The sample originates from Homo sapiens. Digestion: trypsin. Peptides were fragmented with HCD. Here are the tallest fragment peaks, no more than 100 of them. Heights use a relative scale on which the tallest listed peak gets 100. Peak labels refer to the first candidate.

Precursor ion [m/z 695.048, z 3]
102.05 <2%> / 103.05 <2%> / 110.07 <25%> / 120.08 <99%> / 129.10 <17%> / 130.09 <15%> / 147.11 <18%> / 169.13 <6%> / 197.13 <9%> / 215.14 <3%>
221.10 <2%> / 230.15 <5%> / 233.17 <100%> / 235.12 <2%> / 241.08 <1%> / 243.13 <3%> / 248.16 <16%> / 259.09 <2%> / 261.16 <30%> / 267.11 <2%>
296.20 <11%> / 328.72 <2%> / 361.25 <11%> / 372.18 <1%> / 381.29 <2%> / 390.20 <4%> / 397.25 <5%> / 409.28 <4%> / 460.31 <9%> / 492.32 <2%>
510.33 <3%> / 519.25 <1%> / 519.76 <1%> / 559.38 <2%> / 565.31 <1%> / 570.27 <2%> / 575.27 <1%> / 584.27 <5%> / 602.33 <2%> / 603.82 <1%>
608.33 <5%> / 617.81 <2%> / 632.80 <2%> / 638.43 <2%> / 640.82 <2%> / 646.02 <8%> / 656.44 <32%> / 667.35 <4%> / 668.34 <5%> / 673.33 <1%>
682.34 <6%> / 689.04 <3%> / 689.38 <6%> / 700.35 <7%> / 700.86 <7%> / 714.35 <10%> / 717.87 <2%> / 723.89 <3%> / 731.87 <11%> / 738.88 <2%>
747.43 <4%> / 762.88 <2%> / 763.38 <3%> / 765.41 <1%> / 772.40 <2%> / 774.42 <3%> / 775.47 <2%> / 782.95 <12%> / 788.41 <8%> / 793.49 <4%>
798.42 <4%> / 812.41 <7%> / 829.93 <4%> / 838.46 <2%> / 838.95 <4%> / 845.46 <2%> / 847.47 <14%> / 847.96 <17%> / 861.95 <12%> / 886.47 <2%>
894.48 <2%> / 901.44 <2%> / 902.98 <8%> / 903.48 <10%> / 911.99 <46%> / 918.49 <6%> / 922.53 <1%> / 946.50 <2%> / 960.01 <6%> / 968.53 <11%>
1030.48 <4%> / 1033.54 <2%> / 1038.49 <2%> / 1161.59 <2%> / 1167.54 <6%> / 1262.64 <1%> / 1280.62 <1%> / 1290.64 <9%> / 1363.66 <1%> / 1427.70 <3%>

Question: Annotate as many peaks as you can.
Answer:
mz,ion
233.17,a2
120.08,imm F
911.99,y16^2
656.44,y6
261.16,b2
110.07,imm H
147.11,y1
847.96,y15^2 iso1
129.10,y1-18
248.16,y2
130.09,y1-17
847.47,y15^2
861.95,b15^2
782.95,y14^2
296.20,PVV internal
361.25,y3
968.53,y17^2
903.48,y16-17^2
714.35,b12^2
197.13,PV internal
460.31,y4
1290.64,b11
902.98,y16-18^2
646.02,y17^3
812.41,b14^2
689.38,parent-17^3
918.49,b16^2
169.13,PV-28 internal
960.01,b17-18^2
397.25,y7^2
608.33,y16^3
230.15,y2-18
390.20,b3
747.43,y13^2
838.95,y15-17^2
409.28,PVVL internal
793.49,y7
689.04,parent-18^3
243.13,LE internal
1427.70,b12
215.14,LT internal
510.33,PVVLT internal
763.38,b13^2 iso1
838.46,y15-18^2
762.88,b13^2
328.72,y6^2
1161.59,b10
259.09,EE internal
102.05,imm E
638.43,y6-18
559.38,y5
267.11,EH internal
235.12,HP internal
1033.54,b9
946.50,b8
1262.64,a11
922.53,y8
372.18,LEE internal
565.31,y15^3
519.25,b4
241.08,EE-18 internal

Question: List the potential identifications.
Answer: FLEEATRVSQEHPVVLTK 0.99